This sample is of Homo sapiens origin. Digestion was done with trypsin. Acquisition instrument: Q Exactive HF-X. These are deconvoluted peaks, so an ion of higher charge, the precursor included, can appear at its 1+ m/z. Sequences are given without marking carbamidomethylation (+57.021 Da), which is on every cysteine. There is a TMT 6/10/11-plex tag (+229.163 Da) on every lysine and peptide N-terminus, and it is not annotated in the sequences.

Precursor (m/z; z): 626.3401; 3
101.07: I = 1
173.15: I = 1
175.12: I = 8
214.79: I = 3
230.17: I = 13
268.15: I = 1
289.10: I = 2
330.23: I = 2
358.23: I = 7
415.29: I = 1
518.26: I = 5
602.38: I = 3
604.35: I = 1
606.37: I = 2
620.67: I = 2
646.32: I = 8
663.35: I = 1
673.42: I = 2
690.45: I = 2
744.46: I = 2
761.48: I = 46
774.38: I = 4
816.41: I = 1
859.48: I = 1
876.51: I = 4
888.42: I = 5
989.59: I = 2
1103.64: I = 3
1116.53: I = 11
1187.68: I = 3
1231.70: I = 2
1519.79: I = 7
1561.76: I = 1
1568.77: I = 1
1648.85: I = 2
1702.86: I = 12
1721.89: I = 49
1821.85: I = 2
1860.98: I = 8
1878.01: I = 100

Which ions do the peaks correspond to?
y1 175.12; y4 690.45; y5 761.48; y6 876.51; y7 989.59; y8 1103.64; y9 1231.70; y11 1519.79; b1 358.23; b2 518.26; b3 646.32; b4 774.38; b5 888.42; b7 1116.53; y3-17 602.38; y4-17 673.42; y5-17 744.46; y6-17 859.48; a1 330.23; parent-17(3+) 620.67; Imm-Q 101.07; tag ion 230.17

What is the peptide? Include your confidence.
#1 QCQQNLDAASKR | 0.99